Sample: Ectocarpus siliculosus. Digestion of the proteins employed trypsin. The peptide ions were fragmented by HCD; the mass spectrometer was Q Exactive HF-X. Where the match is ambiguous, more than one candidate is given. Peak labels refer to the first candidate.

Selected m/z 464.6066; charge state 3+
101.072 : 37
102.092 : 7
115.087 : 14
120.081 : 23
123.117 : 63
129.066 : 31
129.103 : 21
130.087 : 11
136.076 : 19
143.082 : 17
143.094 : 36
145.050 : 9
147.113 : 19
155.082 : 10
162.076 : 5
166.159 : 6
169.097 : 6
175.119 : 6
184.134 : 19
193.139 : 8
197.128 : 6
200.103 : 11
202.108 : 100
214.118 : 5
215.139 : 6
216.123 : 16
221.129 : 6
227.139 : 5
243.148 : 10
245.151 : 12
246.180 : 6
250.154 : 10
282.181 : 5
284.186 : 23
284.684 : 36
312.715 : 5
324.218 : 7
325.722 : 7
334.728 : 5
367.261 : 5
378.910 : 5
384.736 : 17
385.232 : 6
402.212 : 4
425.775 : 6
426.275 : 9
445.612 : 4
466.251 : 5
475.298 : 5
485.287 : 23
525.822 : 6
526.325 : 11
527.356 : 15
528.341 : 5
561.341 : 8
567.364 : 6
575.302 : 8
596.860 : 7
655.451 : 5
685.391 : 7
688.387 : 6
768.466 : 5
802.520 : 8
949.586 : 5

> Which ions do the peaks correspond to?
147.113 [y1 +K], 246.180 [y2 +V], 527.356 [y5 +PAL], 655.451 [y6 +K], 802.520 [y7 +F], 949.586 [y8 +F], 475.298 [y8^2+], 525.822 [y9^2+ +T], 561.341 [y10^2+ +A], 596.860 [y11^2+ +A], 129.066 [b2 +GA], 200.103 [b3 +A], 129.103 [y1-18], 130.087 [y1-17], 101.072 [a2], 214.118 [AAA internal], 282.181 [PAL internal], 120.081 [imm F]

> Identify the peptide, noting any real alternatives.
GAAAATFFKPALVK
Match confidence: very high
Other possibilities: none found

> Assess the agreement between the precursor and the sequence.
Theoretical m/z 464.6064; mass error +0.5 ppm.

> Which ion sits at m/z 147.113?
The peak at m/z 147.113 comes from y1, that is, the last residue (K), charge 1+.

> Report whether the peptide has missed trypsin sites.
No site was missed.

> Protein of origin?
Uncharacterized protein (Esi_0283_0013, D8LK88), residues 819 to 832.